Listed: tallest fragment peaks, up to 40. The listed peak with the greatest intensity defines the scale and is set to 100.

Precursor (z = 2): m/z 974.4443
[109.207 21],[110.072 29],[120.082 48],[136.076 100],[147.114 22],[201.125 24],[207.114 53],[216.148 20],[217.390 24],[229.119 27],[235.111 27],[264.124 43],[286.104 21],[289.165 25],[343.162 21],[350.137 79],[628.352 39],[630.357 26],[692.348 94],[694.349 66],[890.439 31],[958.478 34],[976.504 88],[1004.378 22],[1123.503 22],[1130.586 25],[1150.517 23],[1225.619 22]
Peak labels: y1+ +K 147.114, y6+ 692.348, b2+ +AY 235.111, b3+ +D 350.137, y6-CH4SO+ 628.352, a2+ 207.114, Y immonium 136.076
Peptide call: AYDLDGTEYDIPGLM[Oxidation]MK
Confidence: tentative
Alternative assignments: AYDLDGTEYDIPGLMM[Oxidation]K (tentative)
Protein match: Homocitrate dehydratase, mitochondrial (ACO2, P39533)
Protein positions: 635-651
Taxon: Saccharomyces cerevisiae
Precursor neutral mass: 1946.874 Da

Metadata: The sample was taken from Saccharomyces cerevisiae. Percoll-gradient purified mitochondria from YPGlyA-grown cells, guanidine lysis, acetone precipitation, tryptic digestion; Evosep One with Orbitrap Exploris 480, DDA positive mode; searches include phosphoadenosine (HKSTY) and phosphorylation variable modifications. Peptides were produced with trypsin as the protease. Peptide fragmentation: HCD.